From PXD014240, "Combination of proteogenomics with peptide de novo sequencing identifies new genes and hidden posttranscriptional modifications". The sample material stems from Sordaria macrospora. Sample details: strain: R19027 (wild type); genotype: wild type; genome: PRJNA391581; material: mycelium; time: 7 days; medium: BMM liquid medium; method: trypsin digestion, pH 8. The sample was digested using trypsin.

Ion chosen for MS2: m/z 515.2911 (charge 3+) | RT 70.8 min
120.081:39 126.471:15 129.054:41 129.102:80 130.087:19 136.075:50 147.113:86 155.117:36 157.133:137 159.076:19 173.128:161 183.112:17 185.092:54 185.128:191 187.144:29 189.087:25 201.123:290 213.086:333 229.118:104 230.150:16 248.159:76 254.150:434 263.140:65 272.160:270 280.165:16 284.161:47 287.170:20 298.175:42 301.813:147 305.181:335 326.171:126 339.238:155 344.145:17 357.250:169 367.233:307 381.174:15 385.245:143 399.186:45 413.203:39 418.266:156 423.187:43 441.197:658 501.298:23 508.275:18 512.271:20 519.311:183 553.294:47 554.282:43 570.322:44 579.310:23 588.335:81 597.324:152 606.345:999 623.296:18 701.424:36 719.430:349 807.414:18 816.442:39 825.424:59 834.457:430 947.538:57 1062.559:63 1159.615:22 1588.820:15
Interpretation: IASIPDIDISTIGTK (secure)
Formula: C68H118N16O24; Monoisotopic mass: 1542.8505 Da; Share of listed intensity explained: 86%; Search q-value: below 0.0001; Protein match: Phosphoglucomutase (SMACR_04221, A0A8S8ZTC5); Position in protein: 156-170; Protein's organism: Sordaria macrospora
Ion assignments:
  606.345 y_6
  441.197 PDID internal
  254.150 b_3-18
  834.457 y_8
  719.430 y_7
  305.181 y_3
  213.086 PD internal
  367.233 b_4-18
  201.123 y_4-17^2
  272.160 b_3
  185.128 b_2
  519.311 y_5
  357.250 a_4
  418.266 y_4
  597.324 b_6
  385.245 b_4
  157.133 a_2
  326.171 IPD internal
  229.118 DI internal
  147.113 y_1
  588.335 y_6-18
  129.102 y_1-18
  248.159 y_2
  1062.559 y_10
  825.424 b_8
  947.538 y_9
  185.092 PD-28 internal
  554.282 PDIDI internal
  298.175 SIP internal
  413.203 SIPD internal
  816.442 y_8-18
  701.424 y_7-18
  189.087 ST internal
  501.298 y_5-18
  579.310 b_6-18
  1159.615 y_11
  287.170 y_3-18
  130.087 y_1-17
  159.076 AS internal
  807.414 b_8-18
  344.145 DID internal
  230.150 y_2-18
  280.165 SIP-18 internal